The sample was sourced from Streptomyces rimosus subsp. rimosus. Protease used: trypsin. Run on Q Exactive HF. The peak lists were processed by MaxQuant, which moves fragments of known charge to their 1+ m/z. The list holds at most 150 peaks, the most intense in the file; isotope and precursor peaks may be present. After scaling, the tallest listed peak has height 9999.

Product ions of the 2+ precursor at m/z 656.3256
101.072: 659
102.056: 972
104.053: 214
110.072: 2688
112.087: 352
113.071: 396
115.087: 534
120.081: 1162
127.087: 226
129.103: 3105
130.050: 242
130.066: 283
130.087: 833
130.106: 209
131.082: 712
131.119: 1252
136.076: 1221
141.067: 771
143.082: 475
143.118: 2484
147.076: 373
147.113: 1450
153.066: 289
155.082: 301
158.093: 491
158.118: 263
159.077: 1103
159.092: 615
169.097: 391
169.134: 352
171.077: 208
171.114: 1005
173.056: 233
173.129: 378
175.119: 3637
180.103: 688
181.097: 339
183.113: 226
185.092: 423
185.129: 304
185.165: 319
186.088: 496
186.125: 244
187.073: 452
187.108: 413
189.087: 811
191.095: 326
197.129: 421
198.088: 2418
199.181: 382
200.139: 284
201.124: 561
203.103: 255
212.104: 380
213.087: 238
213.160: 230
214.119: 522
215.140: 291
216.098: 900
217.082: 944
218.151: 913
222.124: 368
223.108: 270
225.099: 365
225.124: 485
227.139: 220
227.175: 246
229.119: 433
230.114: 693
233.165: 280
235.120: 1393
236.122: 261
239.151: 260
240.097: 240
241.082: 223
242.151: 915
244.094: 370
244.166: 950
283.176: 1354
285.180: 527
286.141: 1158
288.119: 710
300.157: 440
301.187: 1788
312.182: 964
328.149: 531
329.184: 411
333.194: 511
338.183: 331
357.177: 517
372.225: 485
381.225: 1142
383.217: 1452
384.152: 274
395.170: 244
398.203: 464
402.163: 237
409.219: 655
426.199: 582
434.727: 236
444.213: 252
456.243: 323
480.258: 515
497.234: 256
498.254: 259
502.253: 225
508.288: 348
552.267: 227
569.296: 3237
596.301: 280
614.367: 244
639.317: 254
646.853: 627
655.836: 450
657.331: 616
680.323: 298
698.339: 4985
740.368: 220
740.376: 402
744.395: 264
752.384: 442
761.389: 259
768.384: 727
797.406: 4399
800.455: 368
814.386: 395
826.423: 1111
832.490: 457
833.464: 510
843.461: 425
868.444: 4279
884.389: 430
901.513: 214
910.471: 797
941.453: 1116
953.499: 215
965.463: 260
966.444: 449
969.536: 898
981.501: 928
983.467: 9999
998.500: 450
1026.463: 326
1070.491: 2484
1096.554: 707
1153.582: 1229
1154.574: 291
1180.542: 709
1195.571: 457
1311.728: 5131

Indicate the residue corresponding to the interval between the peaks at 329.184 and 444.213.
The residue mass of aspartate (D) is 115.027, which matches the gap of 115.029.

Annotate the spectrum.
  983.47 y8
  698.34 y5
  797.41 y6
  868.44 y7
  175.12 y1
  569.30 y4
  110.07 imm. H
  143.12 int GI-CO
  198.09 b3-H2O
  301.19 a4
  383.22 y3
  1153.58 y10
  286.14 int GID
  159.08 b2
  171.11 int GI
  102.06 imm. E
  312.18 y2
  216.10 b3
  141.07 b2-H2O
  131.08 a2
  1096.55 y9
  159.09 imm. W
  426.20 b5-H2O
  201.12 int ID-CO
  357.18 int GIDA
  158.09 y1-NH3
  187.07 int DA
  966.44 y8-NH3
  300.16 int IDA
  229.12 int ID
  329.18 b4
  112.09 imm. R-NH3
  680.32 y5-H2O
  596.30 b7-H2O
  965.46 y8-H2O
  497.23 b6-H2O
  444.21 b5
  434.73 y7 2+
  552.27 y4-NH3

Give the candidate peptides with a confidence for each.
GTGIDAVEWAHR
ID confidence: 0.99
Close rivals: n/a

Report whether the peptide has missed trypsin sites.
It has none.

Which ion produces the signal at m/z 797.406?
What appears at m/z 797.406 is y6, namely the last 6 residues (VEWAHR), charge 1+.

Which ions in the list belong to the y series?
y1, y2, y3, y4, y5, y6, y7, y8, y9 and y10.